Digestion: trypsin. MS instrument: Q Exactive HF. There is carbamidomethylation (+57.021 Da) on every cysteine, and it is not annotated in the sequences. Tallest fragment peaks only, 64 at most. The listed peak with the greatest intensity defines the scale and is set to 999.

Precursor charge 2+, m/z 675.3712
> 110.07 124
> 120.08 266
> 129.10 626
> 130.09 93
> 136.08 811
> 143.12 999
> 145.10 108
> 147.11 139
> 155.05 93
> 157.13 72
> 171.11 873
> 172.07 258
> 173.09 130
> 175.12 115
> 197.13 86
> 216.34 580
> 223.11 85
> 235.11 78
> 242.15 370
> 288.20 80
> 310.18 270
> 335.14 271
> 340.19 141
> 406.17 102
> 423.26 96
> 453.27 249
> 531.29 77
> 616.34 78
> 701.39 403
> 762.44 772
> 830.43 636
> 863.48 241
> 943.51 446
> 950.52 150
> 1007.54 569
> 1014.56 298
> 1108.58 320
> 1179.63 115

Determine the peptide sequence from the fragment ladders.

The precursor at m/z 675.3712 with charge 2+ has a neutral mass of 1348.728 Da.

y series, reading in from the C-terminus, initial value water plus a proton (19.018):
y1 147.11: +128.09 = K
y2 310.18: +163.07 = Y
y3 423.26: +113.08 = L/I
y(n) 762.44: +339.18 = an unresolved gap
y(n) 863.48: +101.04 = T
y(n) 950.52: +87.04 = S
y(n) 1007.54: +57.02 = G
y(n) 1108.58: +101.04 = T
y(n) 1179.63: +71.05 = A
Step from the final y ion to the whole peptide (MH+): 170.11 = a mass that would fit A + V, or G + L/I

b ladder (N-terminus first), start = proton (1.007):
b2 171.11: +170.10 = a mass that would fit A + V, or G + L/I
b3 242.15: +71.04 = A

These steps get as far as (170.10 Da)ATGST(339.18 Da)LYK, leaving the gaps open. I and L are not distinguished.

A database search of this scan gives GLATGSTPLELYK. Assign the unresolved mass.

GL weighs 170.106, for the gap of 170.10.
PLE weighs 339.179, for the gap of 339.18.
The whole peptide comes to 1348.724 Da, against 1348.728 measured.

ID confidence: 99%
Peak labels: a2 = 143.12, b2 = 171.11, Y immonium = 136.08, y6 = 762.44, y1-H2O = 129.10, y9 = 1007.54, b3 = 242.15, y10 = 1108.58, y2 = 310.18, int. PLEL = 453.27, y7 = 863.48, y8 = 950.52, y1 = 147.11, int. AT = 173.09, y11 = 1179.63, int. AT-CO = 145.10, y3 = 423.26, y1-NH3 = 130.09